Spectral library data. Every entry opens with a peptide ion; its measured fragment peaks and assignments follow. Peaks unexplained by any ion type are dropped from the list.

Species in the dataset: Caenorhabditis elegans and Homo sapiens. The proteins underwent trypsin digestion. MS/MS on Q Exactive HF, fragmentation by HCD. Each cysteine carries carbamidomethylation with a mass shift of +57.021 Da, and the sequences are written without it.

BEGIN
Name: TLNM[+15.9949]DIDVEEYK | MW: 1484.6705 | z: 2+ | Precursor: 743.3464
{129.103, 554} (y1-H2O)
{130.087, 341} (y1-NH3)
{136.076, 458} (imm Y)
{147.113, 674} (y1)
{187.144, 1000} (a2)
{197.128, 151} (b2-H2O)
{215.139, 294} (b2)
{310.176, 298} (y2)
{311.172, 119} (b3-H2O)
{329.181, 149} (b3)
{377.113, 150} (internal NM[+15.9949]D)
{439.220, 120} (y3)
{667.326, 156} (y5)
{782.353, 211} (y6)
{895.443, 135} (y7)
END
P(correct): 99%